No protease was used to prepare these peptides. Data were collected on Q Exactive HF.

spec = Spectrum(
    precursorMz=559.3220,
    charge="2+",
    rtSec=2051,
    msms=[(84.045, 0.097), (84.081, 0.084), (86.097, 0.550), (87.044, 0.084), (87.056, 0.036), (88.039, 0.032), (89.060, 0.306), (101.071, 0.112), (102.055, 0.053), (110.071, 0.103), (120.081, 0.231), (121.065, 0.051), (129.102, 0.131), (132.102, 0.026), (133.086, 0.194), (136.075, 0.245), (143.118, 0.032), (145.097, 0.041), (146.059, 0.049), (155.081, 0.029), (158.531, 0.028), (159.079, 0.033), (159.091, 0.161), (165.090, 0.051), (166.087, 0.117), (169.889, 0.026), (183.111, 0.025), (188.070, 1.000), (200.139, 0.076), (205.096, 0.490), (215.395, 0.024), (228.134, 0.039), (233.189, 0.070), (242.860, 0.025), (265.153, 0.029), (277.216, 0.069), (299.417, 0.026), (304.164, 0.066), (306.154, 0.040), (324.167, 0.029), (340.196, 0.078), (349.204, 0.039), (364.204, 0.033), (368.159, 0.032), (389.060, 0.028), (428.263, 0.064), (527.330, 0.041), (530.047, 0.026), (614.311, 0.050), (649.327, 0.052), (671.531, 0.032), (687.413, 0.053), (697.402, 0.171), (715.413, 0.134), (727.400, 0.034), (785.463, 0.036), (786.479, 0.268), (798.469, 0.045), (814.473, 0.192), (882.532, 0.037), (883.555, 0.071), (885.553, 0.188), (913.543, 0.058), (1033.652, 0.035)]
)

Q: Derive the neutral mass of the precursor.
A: Neutral mass: 1116.629 Da; formula: (m/z − 1.00728) × 2.

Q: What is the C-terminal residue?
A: Tryptophan, symbol W.

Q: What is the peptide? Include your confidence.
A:
1) RASLVTSVVW (almost certain)

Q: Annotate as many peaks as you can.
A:
ion	m/z
imm L/I	86.097
imm W	159.091
y1	205.096
y2	304.164
b7-H2O++	349.204
b4	428.263
b5	527.330
a7	687.413
b7-H2O	697.402
b7	715.413
y7-H2O	785.463
a8	786.479
b8	814.473
a9	885.553
b9	913.543

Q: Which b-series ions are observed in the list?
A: b4, b5, b7, b8 and b9.

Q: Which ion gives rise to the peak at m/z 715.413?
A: At m/z 715.413: b7, corresponding to the first 7 residues (RASLVTS), charge 1+.

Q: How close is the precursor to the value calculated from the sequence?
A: Referenced to the computed m/z of 559.3218, the error is +0.3 ppm.

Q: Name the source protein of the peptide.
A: AP-5 complex subunit zeta-1 (AP5Z1, O43299), residues 639 to 648.